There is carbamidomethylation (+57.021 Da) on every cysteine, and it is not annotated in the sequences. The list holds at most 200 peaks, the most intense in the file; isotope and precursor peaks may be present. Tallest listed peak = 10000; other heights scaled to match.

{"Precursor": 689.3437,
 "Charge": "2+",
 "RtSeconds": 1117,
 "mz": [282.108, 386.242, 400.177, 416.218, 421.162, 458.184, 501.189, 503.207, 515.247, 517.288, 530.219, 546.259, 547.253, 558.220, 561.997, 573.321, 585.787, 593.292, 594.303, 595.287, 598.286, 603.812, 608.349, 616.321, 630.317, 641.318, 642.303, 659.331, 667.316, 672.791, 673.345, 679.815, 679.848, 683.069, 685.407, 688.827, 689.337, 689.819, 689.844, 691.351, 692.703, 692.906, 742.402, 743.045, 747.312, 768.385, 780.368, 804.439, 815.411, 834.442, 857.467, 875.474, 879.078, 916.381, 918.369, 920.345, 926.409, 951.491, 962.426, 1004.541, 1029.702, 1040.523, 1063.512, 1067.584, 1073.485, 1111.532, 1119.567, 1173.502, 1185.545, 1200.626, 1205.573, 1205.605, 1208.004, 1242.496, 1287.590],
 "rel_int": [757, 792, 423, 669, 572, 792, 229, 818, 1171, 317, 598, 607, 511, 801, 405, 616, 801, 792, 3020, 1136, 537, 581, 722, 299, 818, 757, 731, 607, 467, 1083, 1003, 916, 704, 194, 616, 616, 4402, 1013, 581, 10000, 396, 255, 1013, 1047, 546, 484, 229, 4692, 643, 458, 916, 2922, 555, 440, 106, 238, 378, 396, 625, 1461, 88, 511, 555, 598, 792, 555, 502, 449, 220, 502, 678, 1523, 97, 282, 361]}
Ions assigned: 503.21 (b5), 594.30 (y11-H2O++), 673.35 (y6-H2O), 689.34 (prec++), 689.84 (prec++ M+1), 691.35 (y6), 804.44 (y7), 857.47 (y8-H2O), 875.47 (y8), 1185.55 (b12-H2O), 1205.61 (y11)
Match: TASNEAIQMSIGR (prob. 90%)
Mods: none
Calculated mass: 1376.6718 Da
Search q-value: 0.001

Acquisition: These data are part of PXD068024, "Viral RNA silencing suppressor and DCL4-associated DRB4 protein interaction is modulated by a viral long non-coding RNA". The specimen is from Nicotiana benthamiana. Conditions of this sample: material: leaf; treatment: TurboID-EYFP-p14 (bait); extract: streptavidin enrichment of biotinylated proteins; dose: 200 µM biotin; time: 40 h post-infiltration plus 6 h biotin; method: timsTOF Pro 2, DDA. Digest: trypsin.